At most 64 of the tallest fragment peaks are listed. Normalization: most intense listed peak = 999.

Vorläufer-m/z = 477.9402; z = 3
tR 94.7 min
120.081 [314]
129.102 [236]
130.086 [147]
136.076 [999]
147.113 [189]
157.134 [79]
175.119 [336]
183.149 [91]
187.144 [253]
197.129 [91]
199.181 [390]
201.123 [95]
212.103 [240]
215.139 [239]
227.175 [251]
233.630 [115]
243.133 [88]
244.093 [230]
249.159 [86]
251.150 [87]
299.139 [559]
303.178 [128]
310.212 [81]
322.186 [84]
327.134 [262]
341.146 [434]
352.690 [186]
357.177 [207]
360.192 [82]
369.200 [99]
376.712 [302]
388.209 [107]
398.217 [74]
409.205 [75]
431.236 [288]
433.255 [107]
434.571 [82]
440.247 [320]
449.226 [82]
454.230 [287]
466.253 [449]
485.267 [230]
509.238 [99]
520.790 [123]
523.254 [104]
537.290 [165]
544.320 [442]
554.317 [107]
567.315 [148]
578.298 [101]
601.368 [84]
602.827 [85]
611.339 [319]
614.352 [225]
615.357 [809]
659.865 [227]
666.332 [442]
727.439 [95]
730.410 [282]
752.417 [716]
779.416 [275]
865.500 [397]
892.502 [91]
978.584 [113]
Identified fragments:
* 175.119 = y1
* 183.149 = a2
* 303.178 = y3
* 322.186 = internal IHA
* 341.146 = internal PNE
* 357.177 = internal NEI
* 376.712 = y7^2
* 431.236 = y4
* 433.255 = y8^2
* 440.247 = y12^3
* 454.230 = b4
* 544.320 = y5
* 554.317 = y10^2
* 567.315 = b5
* 602.827 = y11-NH3^2
* 611.339 = y11^2
* 615.357 = y6
* 659.865 = y12^2
* 752.417 = y7
* 865.500 = y8
* 978.584 = y9
Assignment: IPNEIIHALQAGR
Confidence: firm, 99%
Other contenders: none in contention
Mods: none; Elemental formula: C63H106N20O18; Calculated mass: 1430.7994 Da; Error: -0.4 ppm; Matched intensity: 41%; From protein: Heterogeneous nuclear ribonucleoprotein M (HNRNPM, P52272); Location: 189-201

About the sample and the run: Sample source (organism): Homo sapiens. Recorded for this sample: run type: fraction series; strain: HEK293; material: cells; dose: 250 µg peptide; fraction: 06. Fragmentation method: HCD.